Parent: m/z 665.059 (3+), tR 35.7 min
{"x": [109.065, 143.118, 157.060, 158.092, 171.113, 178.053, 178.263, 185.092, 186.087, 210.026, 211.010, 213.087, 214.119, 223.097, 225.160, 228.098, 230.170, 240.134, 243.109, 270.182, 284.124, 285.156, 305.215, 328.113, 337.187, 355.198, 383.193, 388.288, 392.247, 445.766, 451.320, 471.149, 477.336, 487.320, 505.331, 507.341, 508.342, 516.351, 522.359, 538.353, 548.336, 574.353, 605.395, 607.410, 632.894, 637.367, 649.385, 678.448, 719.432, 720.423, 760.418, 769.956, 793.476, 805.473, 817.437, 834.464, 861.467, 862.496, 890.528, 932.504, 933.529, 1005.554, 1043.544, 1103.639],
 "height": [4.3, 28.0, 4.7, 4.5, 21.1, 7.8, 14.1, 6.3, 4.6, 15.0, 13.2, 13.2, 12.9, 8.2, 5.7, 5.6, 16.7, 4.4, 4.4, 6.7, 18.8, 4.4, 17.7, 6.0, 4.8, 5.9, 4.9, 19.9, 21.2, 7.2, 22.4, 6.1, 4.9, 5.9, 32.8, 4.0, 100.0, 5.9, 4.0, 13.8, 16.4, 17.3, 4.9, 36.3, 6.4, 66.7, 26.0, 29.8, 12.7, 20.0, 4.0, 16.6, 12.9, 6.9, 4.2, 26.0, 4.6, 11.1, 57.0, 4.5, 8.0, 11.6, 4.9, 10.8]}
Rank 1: GIVNATK[+304.2071]DPDAVGK[+304.2071] 0.99
Modifications: a TMTpro tag on K7 and a TMTpro tag on K14; Formula: C75[13C]14H151N19[15N]4O27; Calculated monoisotopic mass: 1992.1501 Da; Explained intensity: 60%; Cleavages seen: 12 of 13; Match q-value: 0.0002; Protein match: NADH dehydrogenase [ubiquinone] 1 alpha subcomplex subunit 9, mitochondrial (Ndufa9, Q9DC69); Precursor neutral mass: 1992.155 Da; Order not fixed by the main ion series: G1-I2
Assignments: a2 (143.118), int(NA-CO) (158.092), b2 (171.113), int(DP-CO) (185.092), int(NA) (186.087), int(DP) (213.087), int(VN) (214.119), b3 (270.182), int(PDA) (284.124), int(VNA) (285.156), cleaved tag (305.215), int(DPD) (328.113), int(PDAV) (383.193), y6²⁺ (445.766), y1 (451.320), y2 (508.342), int(K[+304.2071]D) (548.336), int(ATK[+304.2071]) (605.395), y3 (607.410), int(TK[+304.2071]D) (649.385), y4 (678.448), y8²⁺ (719.432), int(ATK[+304.2071]D) (720.423), int(K[+304.2071]DPD) (760.418), y9²⁺ (769.956), y5 (793.476), y10²⁺ (805.473), y11²⁺ (862.496), y6 (890.528), y7 (1005.554), b8 (1103.639)

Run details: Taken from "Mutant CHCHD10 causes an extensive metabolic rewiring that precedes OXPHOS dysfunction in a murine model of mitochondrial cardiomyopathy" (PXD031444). This sample is of Mus musculus origin. The sample: material: heart. Protease used: trypsin. Spectra from Orbitrap Fusion Lumos, fragmentation method HCD.